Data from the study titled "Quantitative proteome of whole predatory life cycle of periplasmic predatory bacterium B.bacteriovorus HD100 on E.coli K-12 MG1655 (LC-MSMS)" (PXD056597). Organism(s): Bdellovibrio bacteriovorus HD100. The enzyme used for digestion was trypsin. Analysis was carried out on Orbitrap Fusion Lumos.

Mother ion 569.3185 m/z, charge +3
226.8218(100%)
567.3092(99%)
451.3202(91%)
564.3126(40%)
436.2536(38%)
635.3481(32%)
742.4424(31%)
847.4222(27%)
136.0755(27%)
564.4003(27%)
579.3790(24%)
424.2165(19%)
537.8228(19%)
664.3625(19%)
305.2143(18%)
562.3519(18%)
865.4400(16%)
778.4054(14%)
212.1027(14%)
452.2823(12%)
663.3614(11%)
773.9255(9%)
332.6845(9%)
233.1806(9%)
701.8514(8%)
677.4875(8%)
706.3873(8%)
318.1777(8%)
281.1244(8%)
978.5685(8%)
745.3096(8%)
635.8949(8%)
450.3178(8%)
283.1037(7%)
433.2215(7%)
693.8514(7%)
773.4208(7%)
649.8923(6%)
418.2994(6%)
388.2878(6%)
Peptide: (+304.21)-FDPNSVYQK(+304.21)
Reliability: 0.99
PTMs: a TMTpro tag on the N-terminus and a TMTpro tag on K9
Share of listed intensity explained: 49%
Bonds covered: 8 of 8
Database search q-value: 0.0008
Species: Bdellovibrio bacteriovorus
Assignments: {"y1": 451.3202, "y2": 579.3790, "y3": 742.4424, "b1": 452.2823, "b2": 567.3092, "b3": 664.3625, "b4": 778.4054, "b5": 865.4400, "y2-NH3": 562.3519, "b5-H2O": 847.4222, "int PN": 212.1027, "imm Y": 136.0755, "tag ion": 305.2143}